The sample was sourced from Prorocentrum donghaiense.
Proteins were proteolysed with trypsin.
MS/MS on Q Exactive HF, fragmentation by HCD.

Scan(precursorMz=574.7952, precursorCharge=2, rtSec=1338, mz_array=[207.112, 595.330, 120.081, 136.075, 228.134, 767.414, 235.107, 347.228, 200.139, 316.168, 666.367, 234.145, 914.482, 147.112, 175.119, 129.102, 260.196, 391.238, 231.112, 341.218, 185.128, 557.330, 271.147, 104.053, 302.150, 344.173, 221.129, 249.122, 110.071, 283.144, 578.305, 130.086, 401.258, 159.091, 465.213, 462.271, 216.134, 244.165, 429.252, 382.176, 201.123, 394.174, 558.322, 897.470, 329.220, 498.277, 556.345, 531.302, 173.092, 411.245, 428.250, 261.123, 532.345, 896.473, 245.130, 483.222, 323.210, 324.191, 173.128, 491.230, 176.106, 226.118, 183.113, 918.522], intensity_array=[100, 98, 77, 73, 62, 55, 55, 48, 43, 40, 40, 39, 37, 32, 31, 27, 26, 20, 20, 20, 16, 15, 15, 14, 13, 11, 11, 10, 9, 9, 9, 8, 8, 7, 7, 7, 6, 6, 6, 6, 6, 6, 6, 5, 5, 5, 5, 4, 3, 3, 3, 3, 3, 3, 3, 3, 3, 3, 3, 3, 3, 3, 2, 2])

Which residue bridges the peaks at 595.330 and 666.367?
The observed gap, 71.037, agrees with the residue mass of alanine (A), 71.037.

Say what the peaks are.
175.12 y1 +R | 411.25 y3 +HV | 498.28 y4 +S | 595.33 y5 +P | 666.37 y6 +A | 767.41 y7 +T | 914.48 y8 +F | 235.11 b2 +AY | 382.18 b3 +F | 483.22 b4 +T | 578.31 y5-NH3 | 896.47 y8-H2O | 465.21 b4-H2O | 207.11 a2 | 173.09 internal-TA | 221.13 internal-FT-CO | 231.11 internal-FT-H2O | 249.12 internal-FT | 110.07 imm H | 120.08 imm F | 136.08 imm Y

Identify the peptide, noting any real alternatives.
AYFTAPSHVR (prob. 99%)

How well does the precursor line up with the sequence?
The theoretical m/z is 574.7960, which gives an error of -1.4 ppm.

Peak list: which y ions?
y1, y3, y4, y5, y6, y7 and y8.